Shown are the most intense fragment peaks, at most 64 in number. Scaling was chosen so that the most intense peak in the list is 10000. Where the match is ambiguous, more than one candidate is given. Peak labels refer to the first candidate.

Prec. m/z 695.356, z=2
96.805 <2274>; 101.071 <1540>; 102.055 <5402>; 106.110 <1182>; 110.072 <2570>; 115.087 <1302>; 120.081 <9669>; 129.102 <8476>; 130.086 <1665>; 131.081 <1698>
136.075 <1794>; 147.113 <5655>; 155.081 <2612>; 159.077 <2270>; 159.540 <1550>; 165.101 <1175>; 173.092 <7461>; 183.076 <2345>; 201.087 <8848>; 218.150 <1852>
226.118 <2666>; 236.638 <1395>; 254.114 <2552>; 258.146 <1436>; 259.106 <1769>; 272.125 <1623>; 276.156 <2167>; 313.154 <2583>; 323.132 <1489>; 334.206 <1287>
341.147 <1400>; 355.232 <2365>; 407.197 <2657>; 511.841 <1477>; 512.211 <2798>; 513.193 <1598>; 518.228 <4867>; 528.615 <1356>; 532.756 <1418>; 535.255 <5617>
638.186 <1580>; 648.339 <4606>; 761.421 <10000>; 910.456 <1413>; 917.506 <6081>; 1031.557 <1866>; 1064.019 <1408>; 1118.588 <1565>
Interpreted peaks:
- 101.071: imm(Q)
- 102.055: a1
- 129.102: y1-H2O
- 130.086: y1-NH3
- 131.081: int(AS-CO)
- 147.113: y1
- 159.077: int(AS)
- 173.092: a2
- 183.076: b2-H2O
- 201.087: b2
- 254.114: b3-H2O
- 258.146: y2-H2O
- 259.106: int(SNG)
- 272.125: b3
- 276.156: y2
- 341.147: b4-H2O
- 355.232: int(LIQ)
- 407.197: y3
- 512.211: b6-H2O
- 513.193: b6-NH3
- 518.228: y4-NH3
- 535.255: y4
- 648.339: y5
- 761.421: y6
- 917.506: y8
- 1031.557: y9
- 1118.588: y10
Match: EAASNGVLIQMEK [99%]
Modified residues: none
Intensity explained: 69%
Backbone bonds with an ion: 10 of 12
Species: Homo sapiens

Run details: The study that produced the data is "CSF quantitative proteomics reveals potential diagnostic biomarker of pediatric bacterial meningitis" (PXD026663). Source species: Homo sapiens. Experimental condition: material: cerebrospinal fluid. Proteins were cut into peptides with trypsin. Measured on Q Exactive. The peak lists were processed by MaxQuant, which moves fragments of known charge to their 1+ m/z.